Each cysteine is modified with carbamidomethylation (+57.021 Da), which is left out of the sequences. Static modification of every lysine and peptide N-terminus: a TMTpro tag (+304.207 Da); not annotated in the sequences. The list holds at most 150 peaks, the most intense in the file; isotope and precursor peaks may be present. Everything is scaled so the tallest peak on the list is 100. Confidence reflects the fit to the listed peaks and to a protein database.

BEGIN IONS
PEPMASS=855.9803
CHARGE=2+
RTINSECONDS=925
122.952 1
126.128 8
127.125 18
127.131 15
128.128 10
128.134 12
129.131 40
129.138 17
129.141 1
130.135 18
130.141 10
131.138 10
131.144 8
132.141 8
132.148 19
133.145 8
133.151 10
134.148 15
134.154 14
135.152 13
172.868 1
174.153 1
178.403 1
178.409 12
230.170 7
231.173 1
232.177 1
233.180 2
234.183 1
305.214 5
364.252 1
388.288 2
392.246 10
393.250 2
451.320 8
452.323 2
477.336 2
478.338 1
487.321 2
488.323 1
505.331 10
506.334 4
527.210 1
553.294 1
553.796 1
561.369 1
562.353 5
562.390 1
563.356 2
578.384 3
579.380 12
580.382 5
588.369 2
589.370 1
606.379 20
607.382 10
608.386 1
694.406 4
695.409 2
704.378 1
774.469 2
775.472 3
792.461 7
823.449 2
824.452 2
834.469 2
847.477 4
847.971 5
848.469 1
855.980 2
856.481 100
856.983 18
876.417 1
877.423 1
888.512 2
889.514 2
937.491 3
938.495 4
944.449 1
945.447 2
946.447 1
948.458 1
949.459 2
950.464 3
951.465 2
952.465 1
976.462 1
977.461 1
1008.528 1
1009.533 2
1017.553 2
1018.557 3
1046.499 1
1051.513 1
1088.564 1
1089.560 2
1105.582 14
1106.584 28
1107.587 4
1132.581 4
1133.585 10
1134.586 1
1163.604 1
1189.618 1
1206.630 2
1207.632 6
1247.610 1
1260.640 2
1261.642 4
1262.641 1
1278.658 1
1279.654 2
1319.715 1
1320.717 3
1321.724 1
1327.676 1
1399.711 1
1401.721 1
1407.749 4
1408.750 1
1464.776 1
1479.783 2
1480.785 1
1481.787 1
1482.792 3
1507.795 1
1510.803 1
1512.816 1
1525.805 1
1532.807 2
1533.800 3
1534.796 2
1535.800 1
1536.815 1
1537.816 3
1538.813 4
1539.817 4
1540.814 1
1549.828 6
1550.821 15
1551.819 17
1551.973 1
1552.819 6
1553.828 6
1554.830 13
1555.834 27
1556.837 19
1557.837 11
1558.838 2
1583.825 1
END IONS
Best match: SLTPANEDQK
How sure: 99%
Next best: none found
Modified residues: only the fixed ones
Molecular formula: C61[13C]14H125N15[15N]4O25
Theoretical neutral mass: 1709.9445 Da
Precursor error: +0.9 ppm
Backbone bonds with an ion: 9 of 9
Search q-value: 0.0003
Organism: Homo sapiens
Specificity: one end was not made by the enzyme
Order taken from the database: none
Fragment annotation: tag reporter = 126.128; tag reporter = 127.125; tag reporter = 127.131; tag reporter = 128.128; tag reporter = 128.134; tag reporter = 129.131; tag reporter = 129.138; tag reporter = 129.141; tag reporter = 130.135; tag reporter = 130.141; tag reporter = 131.138; tag reporter = 131.144; tag reporter = 132.141; tag reporter = 132.148; tag reporter = 133.145; tag reporter = 133.151; tag reporter = 134.148; tag reporter = 134.154; tag reporter = 135.152; whole tag = 305.214; a1 = 364.252; b1 = 392.246; b1 13C = 393.250; y1 = 451.320; y1 13C = 452.323; a2 = 477.336; a2 13C = 478.338; b2-H2O = 487.321; b2-H2O 13C = 488.323; b2 = 505.331; b2 13C = 506.334; int. PANED = 527.210; y7++ = 553.294; y7++ 13C = 553.796; y2-H2O = 561.369; y2-NH3 = 562.353; y2-NH3 13C = 563.356; a3 = 578.384; y2 = 579.380; y2 13C = 580.382; b3-H2O = 588.369; b3-H2O 13C = 589.370; b3 = 606.379; b3 13C = 607.382; b3 13C2 = 608.386; y3 = 694.406; y3 13C = 695.409; b5 = 774.469; y4 = 823.449; precursor++ = 855.980; b6 = 888.512; y5 = 937.491; y5 13C = 938.495; y6 = 1008.528; b7 = 1017.553; y7-NH3 = 1088.564; y7-NH3 13C = 1089.560; y7 = 1105.582; b8 = 1132.581; y8 = 1206.630; b9 = 1260.640; y9 = 1319.715

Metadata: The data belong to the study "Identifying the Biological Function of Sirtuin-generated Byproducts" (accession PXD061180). The sample was sourced from Homo sapiens. Sample details: strain: HCT116; material: cell lysate; extract: soluble fraction after 48-58 °C heat gradient; multiplexed treatments: water control, O-acetyl-ADP-ribose, ADP-ribose, nicotinamide, NAD, AMP (1 mM each). Cleaved with trypsin. Instrument and fragmentation method: Orbitrap Fusion Lumos, HCD.